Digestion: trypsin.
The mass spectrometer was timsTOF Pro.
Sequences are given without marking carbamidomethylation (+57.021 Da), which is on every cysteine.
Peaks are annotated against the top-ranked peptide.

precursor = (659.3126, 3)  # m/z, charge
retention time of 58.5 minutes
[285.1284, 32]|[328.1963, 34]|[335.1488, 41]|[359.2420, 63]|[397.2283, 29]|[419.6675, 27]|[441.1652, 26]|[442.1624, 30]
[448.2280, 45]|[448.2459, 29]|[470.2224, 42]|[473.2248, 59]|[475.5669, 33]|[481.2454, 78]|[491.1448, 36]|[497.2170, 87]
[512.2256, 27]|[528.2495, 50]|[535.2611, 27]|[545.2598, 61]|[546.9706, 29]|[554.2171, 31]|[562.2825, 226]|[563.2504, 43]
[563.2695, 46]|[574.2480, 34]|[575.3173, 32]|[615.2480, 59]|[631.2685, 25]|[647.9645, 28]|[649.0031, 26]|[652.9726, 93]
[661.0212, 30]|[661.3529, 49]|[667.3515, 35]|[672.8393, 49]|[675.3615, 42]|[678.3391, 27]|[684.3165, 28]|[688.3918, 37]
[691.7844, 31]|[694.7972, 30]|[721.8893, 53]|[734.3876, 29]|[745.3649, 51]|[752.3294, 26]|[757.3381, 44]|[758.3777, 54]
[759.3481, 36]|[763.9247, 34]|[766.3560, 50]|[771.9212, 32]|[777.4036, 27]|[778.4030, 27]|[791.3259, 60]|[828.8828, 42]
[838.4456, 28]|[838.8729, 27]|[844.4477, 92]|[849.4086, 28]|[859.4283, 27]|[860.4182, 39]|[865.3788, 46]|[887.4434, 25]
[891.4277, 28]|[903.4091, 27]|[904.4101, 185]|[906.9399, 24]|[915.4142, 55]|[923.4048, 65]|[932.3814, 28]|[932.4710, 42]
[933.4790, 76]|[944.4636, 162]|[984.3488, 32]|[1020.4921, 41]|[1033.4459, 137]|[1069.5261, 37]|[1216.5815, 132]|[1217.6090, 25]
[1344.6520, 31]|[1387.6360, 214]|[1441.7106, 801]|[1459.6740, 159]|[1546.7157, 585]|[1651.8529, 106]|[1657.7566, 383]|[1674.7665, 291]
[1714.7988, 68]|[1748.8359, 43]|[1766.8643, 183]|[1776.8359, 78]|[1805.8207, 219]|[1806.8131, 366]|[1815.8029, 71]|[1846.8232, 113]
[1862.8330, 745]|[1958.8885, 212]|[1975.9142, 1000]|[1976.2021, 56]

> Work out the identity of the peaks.
| m/z | ion |
|---|---|
| 359.2420 | y3 +IAR |
| 575.3173 | y5 +TD |
| 688.3918 | y6 +L |
| 932.4710 | y8 +ED |
| 1069.5261 | y9 +H |
| 535.2611 | y9++ |
| 1216.5815 | y10 +F |
| 1344.6520 | y11 +Q |
| 672.8393 | y11++ |
| 1459.6740 | y12 +D |
| 1546.7157 | y13 +S |
| 1674.7665 | y14 +Q |
| 1805.8207 | y15 +M |
| 903.4091 | y15++ |
| 1862.8330 | y16 +G |
| 1657.7566 | y14-NH3 |
| 828.8828 | y14-H2O++ |
| 923.4048 | y16-NH3++ |
| 615.2480 | b6-NH3 |
| 1975.9142 | precursor |
| 1806.8131 | y15 iso1 |

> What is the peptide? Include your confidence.
LGMQSDQFHEDLTDIAR 0.99

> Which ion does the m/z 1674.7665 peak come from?
m/z 1674.7665 is labelled y14, which refers to the last 14 residues (QSDQFHEDLTDIAR), charge 1+.

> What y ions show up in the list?
y3, y5, y6, y8, y9, y10, y11, y12, y13, y14, y15 and y16.

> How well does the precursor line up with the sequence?
The theoretical value, m/z 659.3108, yields a relative error of +2.7 ppm.